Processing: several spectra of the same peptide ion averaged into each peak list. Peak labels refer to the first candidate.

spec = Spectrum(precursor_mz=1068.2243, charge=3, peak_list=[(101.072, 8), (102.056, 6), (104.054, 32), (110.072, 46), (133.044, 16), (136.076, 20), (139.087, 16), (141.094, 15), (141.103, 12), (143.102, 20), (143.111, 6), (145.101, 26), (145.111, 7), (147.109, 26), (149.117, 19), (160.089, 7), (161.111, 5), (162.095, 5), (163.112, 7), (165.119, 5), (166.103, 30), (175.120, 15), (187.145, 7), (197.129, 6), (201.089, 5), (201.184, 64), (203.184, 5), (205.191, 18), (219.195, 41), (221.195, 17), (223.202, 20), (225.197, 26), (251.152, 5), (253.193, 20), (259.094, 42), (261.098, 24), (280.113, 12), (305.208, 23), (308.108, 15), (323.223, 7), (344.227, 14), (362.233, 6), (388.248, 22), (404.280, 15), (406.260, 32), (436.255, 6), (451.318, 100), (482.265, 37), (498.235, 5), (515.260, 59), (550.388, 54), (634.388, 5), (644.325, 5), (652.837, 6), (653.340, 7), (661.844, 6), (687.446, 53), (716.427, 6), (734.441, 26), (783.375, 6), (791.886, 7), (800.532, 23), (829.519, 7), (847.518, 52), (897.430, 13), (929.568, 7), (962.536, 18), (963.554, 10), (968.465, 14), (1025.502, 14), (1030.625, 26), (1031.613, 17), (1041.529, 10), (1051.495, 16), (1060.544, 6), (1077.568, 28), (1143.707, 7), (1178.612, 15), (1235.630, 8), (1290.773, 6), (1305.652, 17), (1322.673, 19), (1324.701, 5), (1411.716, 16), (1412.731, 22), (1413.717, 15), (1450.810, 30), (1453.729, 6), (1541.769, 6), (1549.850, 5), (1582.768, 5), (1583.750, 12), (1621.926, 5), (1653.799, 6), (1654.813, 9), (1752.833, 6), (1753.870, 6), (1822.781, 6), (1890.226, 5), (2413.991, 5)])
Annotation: Imm-E 102.056, Imm-M 104.054, Imm-H 110.072, Imm-C(cam) 133.044, cleaved tag 305.208, y3++ 344.227, b1 406.260, y1 451.318, y2 550.388, y3 687.446, b4-H2O 716.427, b4 734.441, y4 800.532, b5-H2O 829.519, b5 847.518, y5 929.568, b6 962.536, b6 isotope 963.554, y6 1030.625, y6 isotope 1031.613, b7-NH3 1060.544, b7 1077.568, y7 1143.707, b8 1178.612, b9 1235.630, y8 1290.773, b10-NH3 1305.652, b10 1322.673, y9 1450.810, b11 1453.729, y10 1549.850, b12 1582.768, b13 1653.799, b13 isotope 1654.813, b14 1752.833
Match: (itraq8)-TINTLN(deam)DTGSMEAVC(cam)FLTELHVK(itraq8)
Confidence in the match: high
Elemental formula: C125[13C]14H228N34[15N]2O45S2
Explained intensity: 44%

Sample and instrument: Sampled organism(s): Escherichia coli. Fragmentation was carried out by HCD.